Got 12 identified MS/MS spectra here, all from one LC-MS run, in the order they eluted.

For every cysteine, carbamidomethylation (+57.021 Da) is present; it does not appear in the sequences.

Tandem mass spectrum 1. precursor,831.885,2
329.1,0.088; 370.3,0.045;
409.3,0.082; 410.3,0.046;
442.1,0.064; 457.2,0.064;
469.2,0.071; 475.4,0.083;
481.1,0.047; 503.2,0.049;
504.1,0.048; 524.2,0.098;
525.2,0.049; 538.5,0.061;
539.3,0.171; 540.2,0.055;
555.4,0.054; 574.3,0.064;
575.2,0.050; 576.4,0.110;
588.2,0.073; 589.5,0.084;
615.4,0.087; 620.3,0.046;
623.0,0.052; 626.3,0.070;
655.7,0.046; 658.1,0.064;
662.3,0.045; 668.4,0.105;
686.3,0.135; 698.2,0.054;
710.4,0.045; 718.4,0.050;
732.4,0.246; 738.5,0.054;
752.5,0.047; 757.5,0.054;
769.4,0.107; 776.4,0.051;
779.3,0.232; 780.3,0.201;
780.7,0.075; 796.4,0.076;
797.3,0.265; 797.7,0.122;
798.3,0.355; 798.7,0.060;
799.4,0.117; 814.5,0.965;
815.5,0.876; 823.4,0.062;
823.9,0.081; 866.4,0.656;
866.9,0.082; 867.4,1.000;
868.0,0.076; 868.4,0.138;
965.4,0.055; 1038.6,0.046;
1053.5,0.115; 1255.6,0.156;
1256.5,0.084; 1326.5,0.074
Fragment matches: 769.4 y7+, 866.4 y8+, 965.4 y9+, 409.3 b4+, 524.2 b5+, 698.2 b7+, 797.3 b8+, 1038.6 b11+, 779.3 b8-H2O+
Candidate peptides:
#1 ISHADSSVPGSSAYER (confidence 0.90)

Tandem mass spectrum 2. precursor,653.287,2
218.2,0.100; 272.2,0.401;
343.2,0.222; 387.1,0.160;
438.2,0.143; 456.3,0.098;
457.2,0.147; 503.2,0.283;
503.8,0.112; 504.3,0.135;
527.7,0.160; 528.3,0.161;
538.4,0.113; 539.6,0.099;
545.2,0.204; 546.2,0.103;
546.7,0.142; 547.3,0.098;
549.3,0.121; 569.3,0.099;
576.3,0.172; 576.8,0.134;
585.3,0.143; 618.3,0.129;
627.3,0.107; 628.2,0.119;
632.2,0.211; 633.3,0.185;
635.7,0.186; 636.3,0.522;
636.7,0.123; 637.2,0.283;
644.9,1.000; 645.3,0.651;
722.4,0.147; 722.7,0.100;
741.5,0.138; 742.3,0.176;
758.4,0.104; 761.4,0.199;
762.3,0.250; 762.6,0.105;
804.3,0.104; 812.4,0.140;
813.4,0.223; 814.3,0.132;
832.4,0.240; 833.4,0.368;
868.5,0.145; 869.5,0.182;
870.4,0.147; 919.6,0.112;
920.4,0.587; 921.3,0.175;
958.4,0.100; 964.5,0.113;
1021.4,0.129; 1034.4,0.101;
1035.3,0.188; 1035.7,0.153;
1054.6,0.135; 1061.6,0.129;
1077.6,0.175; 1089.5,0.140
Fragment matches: 272.2 y2+, 343.2 y3+, 503.2 y4+, 632.2 y5+, 761.4 y6+, 832.4 y7+, 919.6 y8+, 387.1 b4+, 545.2 b6+, 1034.4 b10+, 456.3 b5-H2O+
Candidate peptides:
#1 VDATSAEECAPR (confidence 0.99)

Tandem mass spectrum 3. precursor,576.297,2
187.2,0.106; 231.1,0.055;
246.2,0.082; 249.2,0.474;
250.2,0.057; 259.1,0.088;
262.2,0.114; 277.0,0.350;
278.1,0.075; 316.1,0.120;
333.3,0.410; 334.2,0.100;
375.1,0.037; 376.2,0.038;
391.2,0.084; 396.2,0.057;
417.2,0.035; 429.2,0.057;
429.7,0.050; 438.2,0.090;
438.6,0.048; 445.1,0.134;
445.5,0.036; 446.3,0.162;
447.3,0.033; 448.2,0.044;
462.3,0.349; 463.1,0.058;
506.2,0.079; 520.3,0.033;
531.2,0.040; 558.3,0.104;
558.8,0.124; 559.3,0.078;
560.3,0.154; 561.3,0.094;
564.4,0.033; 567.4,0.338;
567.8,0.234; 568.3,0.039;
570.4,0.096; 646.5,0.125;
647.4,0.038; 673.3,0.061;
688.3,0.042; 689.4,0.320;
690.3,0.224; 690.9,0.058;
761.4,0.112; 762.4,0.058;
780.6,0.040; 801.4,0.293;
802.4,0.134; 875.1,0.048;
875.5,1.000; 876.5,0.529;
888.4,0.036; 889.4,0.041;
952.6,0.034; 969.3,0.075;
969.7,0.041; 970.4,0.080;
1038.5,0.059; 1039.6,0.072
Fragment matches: 262.2 y2+, 375.1 y3+, 462.3 y4+, 646.5 y6+, 761.4 y7+, 875.5 y8+, 438.2 y8++, 1038.5 y9+, 277.0 b2+, 391.2 b3+, 506.2 b4+, 558.3 y5-NH3+, 259.1 b2-H2O+, 560.3 b5-NH3+, 673.3 b6-NH3+, 249.2 a2+, 567.4 parent-H2O++, 463.1 y4+ M+1, 647.4 y6+ M+1, 762.4 y7+ M+1, 876.5 y8+ M+1
Candidate peptides:
#1 IYNDAISIDK (confidence 0.99)

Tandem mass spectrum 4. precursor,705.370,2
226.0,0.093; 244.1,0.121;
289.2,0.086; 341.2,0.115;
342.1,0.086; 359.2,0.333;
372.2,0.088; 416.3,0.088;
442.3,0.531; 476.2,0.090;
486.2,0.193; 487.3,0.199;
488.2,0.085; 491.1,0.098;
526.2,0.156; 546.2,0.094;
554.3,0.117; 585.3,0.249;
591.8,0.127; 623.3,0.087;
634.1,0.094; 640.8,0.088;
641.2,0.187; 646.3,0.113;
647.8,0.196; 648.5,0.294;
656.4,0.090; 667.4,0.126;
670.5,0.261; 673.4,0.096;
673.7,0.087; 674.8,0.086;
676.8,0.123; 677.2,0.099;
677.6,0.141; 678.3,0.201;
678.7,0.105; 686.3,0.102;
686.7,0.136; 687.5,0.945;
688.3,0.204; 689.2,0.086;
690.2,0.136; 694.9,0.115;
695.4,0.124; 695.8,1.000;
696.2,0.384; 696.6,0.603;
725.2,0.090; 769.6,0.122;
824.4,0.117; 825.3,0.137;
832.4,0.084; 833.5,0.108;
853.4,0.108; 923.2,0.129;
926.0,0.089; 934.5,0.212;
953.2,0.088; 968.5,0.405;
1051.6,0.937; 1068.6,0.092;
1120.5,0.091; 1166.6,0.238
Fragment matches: 442.3 y4+, 670.5 y6+, 769.6 y7+, 1051.6 y10+, 1166.6 y11+, 244.1 b2+, 359.2 b3+, 641.2 b6+, 968.5 b9+, 226.0 b2-H2O+, 341.2 b3-H2O+, 623.3 b6-H2O+, 1120.5 b11-H2O+, 696.2 parent-H2O++
Candidate peptides:
#1 DKDPNAVIDLGPR (confidence 0.99)

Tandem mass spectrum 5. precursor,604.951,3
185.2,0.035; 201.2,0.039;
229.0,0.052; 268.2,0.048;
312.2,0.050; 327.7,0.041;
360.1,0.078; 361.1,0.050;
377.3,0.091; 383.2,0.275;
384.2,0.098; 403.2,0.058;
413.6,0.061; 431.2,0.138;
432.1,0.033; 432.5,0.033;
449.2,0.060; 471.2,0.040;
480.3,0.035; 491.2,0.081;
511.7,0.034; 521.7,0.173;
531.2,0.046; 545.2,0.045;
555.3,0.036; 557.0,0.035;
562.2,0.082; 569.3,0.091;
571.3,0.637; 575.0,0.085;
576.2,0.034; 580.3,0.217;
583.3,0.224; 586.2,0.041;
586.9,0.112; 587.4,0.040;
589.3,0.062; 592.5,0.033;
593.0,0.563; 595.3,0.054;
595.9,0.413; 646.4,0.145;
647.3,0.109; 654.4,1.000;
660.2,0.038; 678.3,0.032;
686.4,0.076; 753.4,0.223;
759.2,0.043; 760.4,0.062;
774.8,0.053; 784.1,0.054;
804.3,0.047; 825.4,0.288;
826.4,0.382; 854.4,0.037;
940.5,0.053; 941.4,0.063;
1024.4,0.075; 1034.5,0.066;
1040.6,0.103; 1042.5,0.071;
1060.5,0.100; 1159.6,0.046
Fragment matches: 377.3 y3+, 491.2 y4+, 654.4 y5+, 327.7 y5++, 753.4 y6+, 229.0 b2+, 686.4 b6+, 480.3 b9++, 1060.5 b10+, 1159.6 b11+, 580.3 b11++, 312.2 b3-H2O+, 1042.5 b10-H2O+, 521.7 b10-H2O++, 571.3 b11-H2O++, 760.4 b14-H2O++, 201.2 a2+
Candidate peptides:
#1 VETLNEADSTVYNTEK (confidence 0.99)

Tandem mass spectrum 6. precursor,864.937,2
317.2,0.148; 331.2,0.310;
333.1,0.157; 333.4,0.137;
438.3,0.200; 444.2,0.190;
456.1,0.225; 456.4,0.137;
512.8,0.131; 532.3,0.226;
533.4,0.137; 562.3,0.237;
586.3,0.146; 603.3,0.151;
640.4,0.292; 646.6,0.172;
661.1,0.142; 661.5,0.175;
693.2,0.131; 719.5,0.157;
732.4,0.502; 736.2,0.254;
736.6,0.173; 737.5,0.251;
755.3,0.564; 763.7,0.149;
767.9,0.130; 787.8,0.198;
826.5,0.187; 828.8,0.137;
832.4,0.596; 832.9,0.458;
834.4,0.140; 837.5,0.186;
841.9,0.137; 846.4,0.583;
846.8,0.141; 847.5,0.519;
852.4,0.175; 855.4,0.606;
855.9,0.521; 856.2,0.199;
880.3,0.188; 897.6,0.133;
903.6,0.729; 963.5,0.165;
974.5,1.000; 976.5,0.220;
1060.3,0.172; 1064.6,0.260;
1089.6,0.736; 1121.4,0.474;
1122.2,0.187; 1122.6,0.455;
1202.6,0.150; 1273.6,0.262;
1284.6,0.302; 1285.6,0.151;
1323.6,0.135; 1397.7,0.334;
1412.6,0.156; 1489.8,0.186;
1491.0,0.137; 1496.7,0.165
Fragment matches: 317.2 y3+, 661.5 y7+, 832.4 y9+, 903.6 y10+, 974.5 y11+, 1089.6 y12+, 1202.6 y13+, 1273.6 y14+, 1489.8 y16+, 456.1 b4+, 640.4 b6+, 755.3 b7+, 826.5 b8+, 897.6 b9+, 1412.6 b15+, 438.3 b4-H2O+, 880.3 b9-NH3+, 1323.6 b14-H2O+, 855.9 parent-H2O++, 1491.0 y16+ M+1
Candidate peptides:
#1 [-17.0265]-QKTDALDAAGNTTAAIGK (confidence 0.99)

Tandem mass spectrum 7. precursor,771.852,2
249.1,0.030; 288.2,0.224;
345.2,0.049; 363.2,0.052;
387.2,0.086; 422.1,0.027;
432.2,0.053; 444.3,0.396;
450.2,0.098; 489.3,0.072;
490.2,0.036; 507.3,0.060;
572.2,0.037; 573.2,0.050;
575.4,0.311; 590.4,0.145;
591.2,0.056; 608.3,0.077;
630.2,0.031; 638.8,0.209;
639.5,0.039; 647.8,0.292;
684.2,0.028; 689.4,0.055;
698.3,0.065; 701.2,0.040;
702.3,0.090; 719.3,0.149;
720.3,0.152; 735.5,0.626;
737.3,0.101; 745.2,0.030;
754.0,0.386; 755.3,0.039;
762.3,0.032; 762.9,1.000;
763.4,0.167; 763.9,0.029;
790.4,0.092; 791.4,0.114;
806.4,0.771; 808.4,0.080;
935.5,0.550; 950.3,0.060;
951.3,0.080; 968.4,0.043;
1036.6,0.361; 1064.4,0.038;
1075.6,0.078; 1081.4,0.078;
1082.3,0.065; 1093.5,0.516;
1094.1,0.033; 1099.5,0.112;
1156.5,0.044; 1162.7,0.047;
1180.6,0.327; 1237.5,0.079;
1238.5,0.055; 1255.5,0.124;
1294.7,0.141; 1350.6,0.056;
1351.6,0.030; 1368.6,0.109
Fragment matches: 288.2 y2+, 387.2 y3+, 444.3 y4+, 575.4 y5+, 735.5 y6+, 806.4 y7+, 935.5 y8+, 1036.6 y9+, 1093.5 y10+, 1180.6 y11+, 1294.7 y12+, 647.8 y12++, 698.3 y13++, 249.1 b2+, 363.2 b3+, 450.2 b4+, 507.3 b5+, 608.3 b6+, 737.3 b7+, 808.4 b8+, 968.4 b9+, 1099.5 b10+, 1156.5 b11+, 1255.5 b12+, 1368.6 b13+, 1075.6 y10-H2O+, 1162.7 y11-H2O+, 638.8 y12-H2O++, 345.2 b3-H2O+, 432.2 b4-H2O+, 489.3 b5-H2O+, 590.4 b6-H2O+, 719.3 b7-H2O+, 720.3 b7-NH3+, 790.4 b8-H2O+, 791.4 b8-NH3+, 950.3 b9-H2O+, 951.3 b9-NH3+, 1081.4 b10-H2O+, 1237.5 b12-H2O+, 1350.6 b13-H2O+, 762.9 parent-H2O++
Candidate peptides:
#1 FTNSGTEACMGVLR (confidence 0.99)

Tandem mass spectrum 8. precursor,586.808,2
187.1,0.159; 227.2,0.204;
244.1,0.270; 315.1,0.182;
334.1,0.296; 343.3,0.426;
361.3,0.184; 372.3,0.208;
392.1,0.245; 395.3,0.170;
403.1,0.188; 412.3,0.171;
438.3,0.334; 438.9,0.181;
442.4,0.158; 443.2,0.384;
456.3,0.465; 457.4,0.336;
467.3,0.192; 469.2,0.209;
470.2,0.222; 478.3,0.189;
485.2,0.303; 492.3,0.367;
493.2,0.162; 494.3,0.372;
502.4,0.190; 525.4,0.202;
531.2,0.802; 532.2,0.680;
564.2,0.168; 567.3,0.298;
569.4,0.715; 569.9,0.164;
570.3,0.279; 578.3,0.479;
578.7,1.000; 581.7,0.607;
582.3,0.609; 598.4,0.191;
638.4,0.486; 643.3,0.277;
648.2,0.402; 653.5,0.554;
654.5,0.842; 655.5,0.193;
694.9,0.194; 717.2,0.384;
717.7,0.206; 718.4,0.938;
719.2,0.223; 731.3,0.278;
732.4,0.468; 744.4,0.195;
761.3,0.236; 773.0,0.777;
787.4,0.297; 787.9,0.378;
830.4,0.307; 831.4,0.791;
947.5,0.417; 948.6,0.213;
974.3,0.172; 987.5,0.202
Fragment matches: 403.1 y3+, 531.2 y5+, 717.2 y6+, 830.4 y7+, 187.1 b2+, 244.1 b3+, 343.3 b4+, 456.3 b5+, 315.1 a4+
Candidate peptides:
#1 SVGVLWGANNR (confidence 0.90)

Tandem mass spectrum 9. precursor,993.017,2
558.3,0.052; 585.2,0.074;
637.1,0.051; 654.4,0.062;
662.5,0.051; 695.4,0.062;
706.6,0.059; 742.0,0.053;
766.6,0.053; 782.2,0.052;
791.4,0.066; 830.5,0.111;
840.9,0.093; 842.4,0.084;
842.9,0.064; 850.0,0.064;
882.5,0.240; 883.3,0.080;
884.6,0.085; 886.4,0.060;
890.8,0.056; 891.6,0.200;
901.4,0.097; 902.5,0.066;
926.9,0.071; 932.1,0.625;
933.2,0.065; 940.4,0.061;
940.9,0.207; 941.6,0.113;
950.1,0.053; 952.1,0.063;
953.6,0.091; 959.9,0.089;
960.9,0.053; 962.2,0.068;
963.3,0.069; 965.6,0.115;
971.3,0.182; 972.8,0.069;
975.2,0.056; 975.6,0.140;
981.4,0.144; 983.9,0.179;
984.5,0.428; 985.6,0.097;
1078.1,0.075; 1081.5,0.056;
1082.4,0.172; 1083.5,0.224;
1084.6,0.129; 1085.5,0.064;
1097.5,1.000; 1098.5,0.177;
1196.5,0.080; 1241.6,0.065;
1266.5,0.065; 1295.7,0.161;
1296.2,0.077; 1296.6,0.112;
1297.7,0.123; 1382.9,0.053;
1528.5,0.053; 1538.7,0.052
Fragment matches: 830.5 y7+, 984.5 y9+, 1295.7 y12+, 1382.9 y13+, 585.2 b6-H2O+, 882.5 b9-H2O+, 983.9 parent-H2O++, 985.6 y9+ M+1
Candidate peptides:
#1 ASITETSPLTPGMQLPVSR (confidence 0.90)

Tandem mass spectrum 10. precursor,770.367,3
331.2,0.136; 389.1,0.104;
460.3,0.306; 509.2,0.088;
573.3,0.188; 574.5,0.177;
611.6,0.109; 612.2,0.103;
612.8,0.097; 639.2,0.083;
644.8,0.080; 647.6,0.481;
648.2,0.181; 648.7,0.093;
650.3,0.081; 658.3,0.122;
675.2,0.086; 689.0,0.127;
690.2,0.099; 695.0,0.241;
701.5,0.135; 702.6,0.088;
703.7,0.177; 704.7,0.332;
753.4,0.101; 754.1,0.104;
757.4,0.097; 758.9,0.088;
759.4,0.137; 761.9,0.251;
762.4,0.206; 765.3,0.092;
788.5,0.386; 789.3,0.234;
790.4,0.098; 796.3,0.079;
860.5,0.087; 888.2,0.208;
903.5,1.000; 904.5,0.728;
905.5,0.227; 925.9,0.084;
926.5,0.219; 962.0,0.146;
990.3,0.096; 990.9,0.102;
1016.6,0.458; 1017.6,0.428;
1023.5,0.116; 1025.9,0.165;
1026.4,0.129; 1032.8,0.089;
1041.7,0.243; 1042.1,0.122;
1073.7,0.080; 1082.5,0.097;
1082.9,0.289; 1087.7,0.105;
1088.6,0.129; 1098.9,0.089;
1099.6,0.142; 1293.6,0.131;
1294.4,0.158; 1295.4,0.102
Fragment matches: 331.2 y3+, 460.3 y4+, 573.3 y5+, 788.5 y7+, 903.5 y8+, 1016.6 y9+, 1087.7 y10+, 389.1 b3+, 650.3 b5+, 1023.5 b8+, 612.2 b10++, 1293.6 b11+, 647.6 b11++, 703.7 b12++, 925.9 b16++, 1082.5 b19++, 701.5 y6+ or y13++, 789.3 y7+ M+1, 904.5 y8+ M+1
Candidate peptides:
#1 LDCFNEEDKAALDSQLEALK (confidence 0.99)

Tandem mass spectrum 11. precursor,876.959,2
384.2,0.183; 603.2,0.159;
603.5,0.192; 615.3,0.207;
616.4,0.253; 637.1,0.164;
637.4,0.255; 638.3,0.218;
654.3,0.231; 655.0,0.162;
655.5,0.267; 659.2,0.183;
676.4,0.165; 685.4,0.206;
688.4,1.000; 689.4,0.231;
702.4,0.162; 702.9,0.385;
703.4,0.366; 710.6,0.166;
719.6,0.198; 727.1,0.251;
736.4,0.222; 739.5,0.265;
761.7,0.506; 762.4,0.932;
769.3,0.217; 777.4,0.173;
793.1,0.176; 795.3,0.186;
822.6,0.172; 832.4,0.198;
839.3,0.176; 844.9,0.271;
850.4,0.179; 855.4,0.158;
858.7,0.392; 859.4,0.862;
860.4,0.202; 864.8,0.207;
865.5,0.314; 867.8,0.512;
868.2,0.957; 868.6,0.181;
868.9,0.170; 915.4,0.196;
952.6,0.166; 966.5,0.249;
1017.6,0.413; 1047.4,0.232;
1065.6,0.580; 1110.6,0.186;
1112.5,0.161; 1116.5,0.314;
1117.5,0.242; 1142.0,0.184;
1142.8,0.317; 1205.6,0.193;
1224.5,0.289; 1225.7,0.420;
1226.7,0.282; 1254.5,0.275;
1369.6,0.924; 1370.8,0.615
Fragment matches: 688.4 y6+, 1017.6 y9+, 1116.5 y10+, 637.1 y12++, 1369.6 y13+, 685.4 y13++, 384.2 b4+, 637.4 b7+, 736.4 b8+, 952.6 b10+, 1065.6 b11+, 868.2 parent-H2O++, 689.4 y6+ M+1, 1117.5 y10+ M+1
Candidate peptides:
#1 GVNLPGVVTDLPPMSEK (confidence 0.90)

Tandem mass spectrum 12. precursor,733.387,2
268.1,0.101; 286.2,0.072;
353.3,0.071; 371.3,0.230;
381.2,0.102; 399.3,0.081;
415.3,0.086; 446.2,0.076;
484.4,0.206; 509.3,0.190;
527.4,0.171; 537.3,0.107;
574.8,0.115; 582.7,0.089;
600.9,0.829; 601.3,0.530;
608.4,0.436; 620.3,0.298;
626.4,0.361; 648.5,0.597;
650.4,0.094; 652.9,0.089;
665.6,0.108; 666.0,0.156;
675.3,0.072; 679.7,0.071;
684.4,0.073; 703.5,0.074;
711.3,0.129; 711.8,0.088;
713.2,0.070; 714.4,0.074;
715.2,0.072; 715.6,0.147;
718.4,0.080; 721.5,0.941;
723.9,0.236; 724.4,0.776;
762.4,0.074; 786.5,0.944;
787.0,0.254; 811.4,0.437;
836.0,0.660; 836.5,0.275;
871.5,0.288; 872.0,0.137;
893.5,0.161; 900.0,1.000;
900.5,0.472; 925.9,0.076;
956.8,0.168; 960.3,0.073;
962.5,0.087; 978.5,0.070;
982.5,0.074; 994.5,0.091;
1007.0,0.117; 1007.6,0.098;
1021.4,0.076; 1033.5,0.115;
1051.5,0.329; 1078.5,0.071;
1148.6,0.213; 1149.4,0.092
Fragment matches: 648.5 y6+, 762.4 y7+, 893.5 y8+, 994.5 y9+, 1051.5 y10+, 415.3 b4+, 1078.5 b10+, 371.3 y4-NH3+, 484.4 y5-NH3+, 1033.5 y10-H2O+, 724.4 parent-H2O++
Candidate peptides:
#1 TSIIGTMNM[+15.9949]LGLAK (confidence 0.95)

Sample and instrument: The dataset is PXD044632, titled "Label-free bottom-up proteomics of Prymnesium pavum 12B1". This one is from Prymnesium parvum. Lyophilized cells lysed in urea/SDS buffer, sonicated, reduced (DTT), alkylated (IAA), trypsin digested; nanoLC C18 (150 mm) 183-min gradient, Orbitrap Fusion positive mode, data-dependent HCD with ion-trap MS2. Recorded for this sample: strain: 12B1; material: lyophilized cell pellet; extract: tryptic peptides (urea/SDS lysate). Peptides were generated by digestion with trypsin. The spectra come from Orbitrap Fusion, and fragmentation was by CID. Fragment m/z values are accurate only to about 0.5.